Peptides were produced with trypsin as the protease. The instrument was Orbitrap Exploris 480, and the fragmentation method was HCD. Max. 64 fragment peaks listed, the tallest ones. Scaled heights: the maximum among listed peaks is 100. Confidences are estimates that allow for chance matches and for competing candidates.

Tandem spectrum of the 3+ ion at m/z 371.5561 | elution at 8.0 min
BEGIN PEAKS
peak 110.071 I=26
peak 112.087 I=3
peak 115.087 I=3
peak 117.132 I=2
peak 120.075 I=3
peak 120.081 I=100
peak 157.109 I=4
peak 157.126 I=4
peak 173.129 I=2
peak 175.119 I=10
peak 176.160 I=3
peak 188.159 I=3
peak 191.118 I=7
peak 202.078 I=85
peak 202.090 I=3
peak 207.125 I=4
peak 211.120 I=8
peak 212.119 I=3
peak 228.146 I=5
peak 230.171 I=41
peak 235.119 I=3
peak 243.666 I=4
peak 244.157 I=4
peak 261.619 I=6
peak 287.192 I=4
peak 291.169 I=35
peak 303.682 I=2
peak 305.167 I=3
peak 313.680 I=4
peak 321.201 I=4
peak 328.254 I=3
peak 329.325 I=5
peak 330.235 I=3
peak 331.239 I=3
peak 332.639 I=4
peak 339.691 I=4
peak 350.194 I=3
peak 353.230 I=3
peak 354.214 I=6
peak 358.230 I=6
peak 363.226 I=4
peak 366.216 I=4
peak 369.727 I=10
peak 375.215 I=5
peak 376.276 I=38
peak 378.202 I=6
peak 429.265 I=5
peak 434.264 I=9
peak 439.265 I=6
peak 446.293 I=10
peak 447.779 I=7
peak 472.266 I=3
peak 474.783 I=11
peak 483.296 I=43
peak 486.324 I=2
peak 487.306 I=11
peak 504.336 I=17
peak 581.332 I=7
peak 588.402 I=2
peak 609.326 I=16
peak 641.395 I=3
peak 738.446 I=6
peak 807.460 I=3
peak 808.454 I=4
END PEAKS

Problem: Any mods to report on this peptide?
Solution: Yes; a TMT 6/10/11-plex tag on K7.

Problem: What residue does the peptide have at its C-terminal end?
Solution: K, that is, lysine.

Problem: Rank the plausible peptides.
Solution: FARPHQK(+229.16)
Confidence: 99%

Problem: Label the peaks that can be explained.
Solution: 110.07 imm. H | 112.09 imm. R-NH3 | 120.08 imm. F | 191.12 a_2 | 207.13 internal PH-CO | 228.15 internal AR | 230.17 whole tag | 235.12 internal PH | 244.16 y_2-NH3^2 | 305.17 b_5^2 | 321.20 y_3^2 | 369.73 y_4^2 | 375.22 b_3 | 376.28 y_1 | 439.27 y_5-NH3^2 | 447.78 y_5^2 | 472.27 b_4 | 474.78 y_6-NH3^2 | 483.30 y_6^2 | 486.32 y_2-H2O | 487.31 y_2-NH3 | 504.34 y_2 | 581.33 a_5 | 609.33 b_5 | 641.40 y_3 | 738.45 y_4

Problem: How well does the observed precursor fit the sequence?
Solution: The computed m/z is 371.5557; the error is therefore +1.0 ppm.

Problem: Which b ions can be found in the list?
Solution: b3, b4 and b5.

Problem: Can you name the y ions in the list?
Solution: y1, y2, y3, y4, y5 and y6.